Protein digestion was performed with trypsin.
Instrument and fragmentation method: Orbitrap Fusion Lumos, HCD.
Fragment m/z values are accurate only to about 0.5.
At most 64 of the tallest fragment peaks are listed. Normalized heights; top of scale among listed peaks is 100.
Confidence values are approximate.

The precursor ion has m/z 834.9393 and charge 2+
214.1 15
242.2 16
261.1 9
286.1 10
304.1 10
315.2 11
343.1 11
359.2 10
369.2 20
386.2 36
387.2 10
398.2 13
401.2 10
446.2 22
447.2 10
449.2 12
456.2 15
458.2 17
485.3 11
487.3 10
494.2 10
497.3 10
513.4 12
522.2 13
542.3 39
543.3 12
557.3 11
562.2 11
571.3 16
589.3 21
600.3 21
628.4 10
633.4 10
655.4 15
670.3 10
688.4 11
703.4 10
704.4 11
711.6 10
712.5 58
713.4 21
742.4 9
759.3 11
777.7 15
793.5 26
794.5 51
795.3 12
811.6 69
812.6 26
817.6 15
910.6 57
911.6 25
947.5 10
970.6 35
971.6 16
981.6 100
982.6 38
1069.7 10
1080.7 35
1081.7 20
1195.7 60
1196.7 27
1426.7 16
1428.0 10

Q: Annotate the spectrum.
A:
y_3 +PNR 386.2
y_4 +V 485.3
y_5 +G 542.3
y_6 +I 655.4
y_7 +G 712.5
y_8 +V 811.6
y_9 +V 910.6
y_10 +A 981.6
y_11 +V 1080.7
y_12 +D 1195.7
b_3 +MGD 304.1
b_6 +GLD 589.3
b_7 +V 688.4
b_8 +A 759.3
y_3-NH3 369.2
y_8-H2O 793.5
b_3-H2O 286.1
b_4-H2O 343.1
b_5-H2O 456.2
b_6-H2O 571.3
b_7-H2O 670.3
a_5 446.2
y_3 13C 387.2
y_5 13C 543.3
y_7 13C 713.4
y_8 13C 812.6
y_9 13C 911.6
y_10 13C 982.6
y_11 13C 1081.7
y_12 13C 1196.7

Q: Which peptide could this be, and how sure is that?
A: MGDGLDVAVVGIGVPNR
Match confidence: secure
Not ruled out: n/a

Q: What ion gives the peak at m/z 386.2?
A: m/z 386.2 is assigned as y_3, that is, the last 3 residues (PNR), charge 1+.

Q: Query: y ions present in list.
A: y3, y4, y5, y6, y7, y8, y9, y10, y11 and y12.

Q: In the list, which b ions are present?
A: b3, b6, b7 and b8.